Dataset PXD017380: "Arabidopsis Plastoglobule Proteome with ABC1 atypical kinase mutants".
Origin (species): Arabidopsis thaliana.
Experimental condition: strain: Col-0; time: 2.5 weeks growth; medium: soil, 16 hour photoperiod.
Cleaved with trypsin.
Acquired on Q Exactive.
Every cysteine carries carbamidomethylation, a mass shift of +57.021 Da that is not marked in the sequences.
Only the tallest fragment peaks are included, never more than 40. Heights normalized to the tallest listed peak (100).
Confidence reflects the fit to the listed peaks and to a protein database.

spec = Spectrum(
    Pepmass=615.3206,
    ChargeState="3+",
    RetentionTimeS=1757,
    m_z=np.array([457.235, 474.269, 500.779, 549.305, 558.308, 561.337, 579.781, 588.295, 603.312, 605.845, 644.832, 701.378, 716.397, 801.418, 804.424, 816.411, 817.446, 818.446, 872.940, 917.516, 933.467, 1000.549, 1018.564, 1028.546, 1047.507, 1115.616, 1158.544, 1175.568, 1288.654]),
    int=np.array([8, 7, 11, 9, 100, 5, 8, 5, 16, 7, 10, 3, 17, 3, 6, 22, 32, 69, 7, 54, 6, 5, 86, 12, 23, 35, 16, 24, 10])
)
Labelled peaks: y5 = 561.337, y7 = 804.424, y8 = 933.467, y9 = 1047.507, y10 = 1175.568, y10^2+ = 588.295, y11 = 1288.654, y11^2+ = 644.832, y12^2+ = 701.378, y14^2+ = 816.411, y15^2+ = 872.940, y10-17 = 1158.544, y10-17^2+ = 579.781
Hits:
1. VLDDLIQNENETANKK, probability 99%
Modifications: none
Monoisotopic mass: 1842.9323 Da
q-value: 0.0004
Looks chimeric with: IPTVTIEQAQK, charge 2, m/z 614.35; its peaks: y4 = 474.269, y5 = 603.312, y6 = 716.397, y7 = 817.446